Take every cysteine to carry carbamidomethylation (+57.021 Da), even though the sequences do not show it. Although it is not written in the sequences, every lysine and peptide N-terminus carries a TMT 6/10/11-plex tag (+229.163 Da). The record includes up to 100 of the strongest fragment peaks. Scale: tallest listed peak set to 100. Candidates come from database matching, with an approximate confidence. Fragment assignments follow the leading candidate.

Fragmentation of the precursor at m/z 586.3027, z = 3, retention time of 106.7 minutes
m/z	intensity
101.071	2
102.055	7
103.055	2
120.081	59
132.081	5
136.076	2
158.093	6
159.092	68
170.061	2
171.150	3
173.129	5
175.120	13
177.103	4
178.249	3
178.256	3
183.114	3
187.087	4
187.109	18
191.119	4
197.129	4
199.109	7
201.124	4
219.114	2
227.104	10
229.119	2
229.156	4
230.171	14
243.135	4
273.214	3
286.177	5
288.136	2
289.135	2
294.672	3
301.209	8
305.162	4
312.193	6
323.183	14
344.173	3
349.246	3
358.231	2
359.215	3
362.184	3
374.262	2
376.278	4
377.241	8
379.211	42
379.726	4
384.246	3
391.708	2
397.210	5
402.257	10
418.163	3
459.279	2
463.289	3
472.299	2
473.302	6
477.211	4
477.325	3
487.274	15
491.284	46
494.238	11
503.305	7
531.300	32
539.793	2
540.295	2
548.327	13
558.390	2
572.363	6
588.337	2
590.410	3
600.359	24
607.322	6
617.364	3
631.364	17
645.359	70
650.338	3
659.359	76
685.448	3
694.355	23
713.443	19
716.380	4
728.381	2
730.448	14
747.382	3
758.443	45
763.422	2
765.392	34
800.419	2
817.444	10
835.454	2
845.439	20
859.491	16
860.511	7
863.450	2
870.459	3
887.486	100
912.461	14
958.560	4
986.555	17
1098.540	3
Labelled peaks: 175.120 y1, 379.211 y3, 494.238 y4, 607.322 y5, 694.355 y6, 765.392 y7, 912.461 y8, 1098.540 y9, 301.209 b1, 402.257 b2, 531.300 b3, 659.359 b4, 845.439 b5, 158.093 y1-17, 305.162 y2-17, 362.184 y3-17, 477.211 y4-17, 747.382 y7-18, 384.246 b2-18, 273.214 a1, 374.262 a2, 503.305 a3, 631.364 a4, 817.444 a5, 173.129 int(SI-28), 183.114 int(SI-18), 191.119 int(FA-28), 201.124 int(SI), 219.114 int(FA), 229.119 int(ID), 101.071 Imm-Q, 102.055 Imm-E, 120.081 Imm-F, 159.092 Imm-W, 230.171 intact tag
Call: ATEQWFASIDGFR, firm
Mods: only the fixed ones
Elemental formula: C78[13C]4H118N19[15N]O23
Calculated mass: 1755.8783 Da
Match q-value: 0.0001
Precursor neutral mass: 1755.886 Da
Order not fixed by the main ion series: G11-F12

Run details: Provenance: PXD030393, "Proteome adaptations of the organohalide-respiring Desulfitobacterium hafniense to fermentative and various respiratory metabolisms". Source organism: Desulfitobacterium hafniense DCB-2. Recorded for this sample: strain: DCB-2; material: cells; extract: OFF-Gel peptide fraction; fraction: 01. Peptides were produced with trypsin as the protease. The mass spectrometer used was Orbitrap Fusion Lumos, with HCD as the fragmentation method.